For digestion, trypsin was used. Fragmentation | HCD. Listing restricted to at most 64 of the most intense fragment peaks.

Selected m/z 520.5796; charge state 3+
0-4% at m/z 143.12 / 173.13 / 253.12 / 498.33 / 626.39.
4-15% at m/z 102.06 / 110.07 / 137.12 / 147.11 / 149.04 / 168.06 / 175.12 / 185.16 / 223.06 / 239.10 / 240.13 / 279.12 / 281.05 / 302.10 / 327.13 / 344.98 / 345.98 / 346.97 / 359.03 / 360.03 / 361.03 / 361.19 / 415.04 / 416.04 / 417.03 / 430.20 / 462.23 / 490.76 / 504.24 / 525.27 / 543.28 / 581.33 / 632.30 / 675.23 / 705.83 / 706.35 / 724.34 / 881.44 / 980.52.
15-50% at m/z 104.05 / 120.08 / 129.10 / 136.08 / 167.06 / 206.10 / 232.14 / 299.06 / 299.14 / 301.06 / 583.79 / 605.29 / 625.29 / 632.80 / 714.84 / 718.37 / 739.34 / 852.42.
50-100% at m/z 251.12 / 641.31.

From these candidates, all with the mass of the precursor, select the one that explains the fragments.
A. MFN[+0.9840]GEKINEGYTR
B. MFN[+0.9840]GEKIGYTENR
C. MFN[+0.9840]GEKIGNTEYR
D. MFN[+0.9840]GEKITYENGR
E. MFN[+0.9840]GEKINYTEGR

MFN[+0.9840]GEKINYTEGR, candidate E. Matched b and y ion counts: 10 for A, 9 for B, 9 for C, 10 for D and 13 for E.

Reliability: high
Fragment annotation: 102.06 (imm E); 104.05 (imm M); 120.08 (imm F); 136.08 (imm Y); 175.12 (y1); 232.14 (y2); 251.12 (a2); 279.12 (b2); 302.10 (int N[+0.9840]GE); 361.19 (y3); 430.20 (int N[+0.9840]GEK); 462.23 (y4); 490.76 (y8^2+); 583.79 (y10^2+); 625.29 (y5); 632.30 (y11-H2O^2+); 632.80 (y11-NH3^2+); 641.31 (y11^2+); 705.83 (y12-H2O^2+); 714.84 (y12^2+); 739.34 (y6); 852.42 (y7); 980.52 (y8)